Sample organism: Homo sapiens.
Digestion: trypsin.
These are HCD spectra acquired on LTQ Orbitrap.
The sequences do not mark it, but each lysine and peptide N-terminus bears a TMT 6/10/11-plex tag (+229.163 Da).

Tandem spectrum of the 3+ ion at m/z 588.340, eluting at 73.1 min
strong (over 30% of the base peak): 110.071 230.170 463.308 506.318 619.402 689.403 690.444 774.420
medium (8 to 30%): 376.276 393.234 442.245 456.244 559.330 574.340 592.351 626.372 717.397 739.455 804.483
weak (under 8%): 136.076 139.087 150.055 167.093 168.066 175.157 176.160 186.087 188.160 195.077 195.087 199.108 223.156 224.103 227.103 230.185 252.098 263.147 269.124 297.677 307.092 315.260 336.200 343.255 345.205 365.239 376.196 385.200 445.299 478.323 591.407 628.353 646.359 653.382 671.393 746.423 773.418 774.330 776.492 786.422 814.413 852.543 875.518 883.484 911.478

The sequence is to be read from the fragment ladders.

The precursor's neutral mass is 1761.998 Da, given m/z 588.340 and charge 3+.

y series | from C-terminus | start H2O + H+ (19.018):
y1 376.276: +357.258 = K(+229.16)
y2 463.308: +87.032 = S
y3 626.372: +163.064 = Y
y4 739.455: +113.083 = L/I
y5 852.543: +113.088 = L/I
What is left from the last y ion to MH+: 910.46 = a gap (residues unknown)

From a start of one proton (1.007), the b ions read from the N-terminal end:
b1 343.255: +342.248 = L/I with the terminal +229.16
b3 559.330: +216.075 = possibly C + L/I, or D + T, or E + S (order not shown)
b4 646.359: +87.029 = S
b5 717.397: +71.038 = A
b6 774.420: +57.023 = G
b7 911.478: +137.058 = H

So far the sequence reads L[216.075 Da]SAGHLLYSK, with masses in place of the unread parts. Read L as L or I.

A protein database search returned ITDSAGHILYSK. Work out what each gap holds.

TD accounts for the 216.075 gap (calc. 216.075).
Peptide mass: 1762.003 Da (calculated).

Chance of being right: 99%
Annotation: 376.28: y1, 463.31: y2, 626.37: y3, 739.46: y4, 852.54: y5, 343.26: b1, 559.33: b3, 646.36: b4, 717.40: b5, 774.42: b6, 911.48: b7, 456.24: b7++, 445.30: y2-H2O, 628.35: b4-H2O, 315.26: a1, 689.40: a5, 746.42: a6, 883.48: a7, 167.09: internal GH-CO, 195.09: internal GH, 110.07: immonium H, 136.08: immonium Y, 230.17: whole tag